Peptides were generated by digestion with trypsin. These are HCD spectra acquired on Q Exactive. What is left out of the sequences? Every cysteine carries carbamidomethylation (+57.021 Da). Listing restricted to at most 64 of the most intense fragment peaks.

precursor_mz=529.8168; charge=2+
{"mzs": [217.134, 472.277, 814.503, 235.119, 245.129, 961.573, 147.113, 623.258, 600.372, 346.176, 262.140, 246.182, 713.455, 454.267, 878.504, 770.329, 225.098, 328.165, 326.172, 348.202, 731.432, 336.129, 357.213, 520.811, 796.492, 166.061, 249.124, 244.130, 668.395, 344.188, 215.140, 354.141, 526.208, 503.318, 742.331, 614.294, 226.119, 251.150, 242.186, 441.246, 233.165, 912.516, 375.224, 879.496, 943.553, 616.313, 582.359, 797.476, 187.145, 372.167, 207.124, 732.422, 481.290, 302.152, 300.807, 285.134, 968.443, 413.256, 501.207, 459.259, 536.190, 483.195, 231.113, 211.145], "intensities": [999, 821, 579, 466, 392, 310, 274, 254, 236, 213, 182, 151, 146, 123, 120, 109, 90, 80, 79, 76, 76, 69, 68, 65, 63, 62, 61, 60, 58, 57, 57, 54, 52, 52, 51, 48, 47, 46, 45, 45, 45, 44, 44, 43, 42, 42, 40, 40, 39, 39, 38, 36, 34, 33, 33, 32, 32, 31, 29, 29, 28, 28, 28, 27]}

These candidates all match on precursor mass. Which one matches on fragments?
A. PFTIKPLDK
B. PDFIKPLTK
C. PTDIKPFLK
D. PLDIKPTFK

Candidate A, PFTIKPLDK. For the b and y ions, the match counts are 13 for A, 4 for B, 4 for C and 6 for D.

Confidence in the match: 99%
What each peak is:
ion	m/z
a2	217.134
y4	472.277
y7	814.503
b2	245.129
y8	961.573
y1	147.113
y5	600.372
b3	346.176
y2	262.140
y6	713.455
y4-H2O	454.267
b3-H2O	328.165
int PLD	326.172
y3-H2O	357.213
parent-H2O²⁺	520.811
y7-H2O	796.492
int FT	249.124
y2-H2O	244.130
int TI	215.140
int IK	242.186
b4-H2O	441.246
b8	912.516
y3	375.224
y8-H2O	943.553
y5-H2O	582.359
y7-NH3	797.476
int TI-CO	187.145
y8²⁺	481.290
b4	459.259
int FT-H2O	231.113
int PL	211.145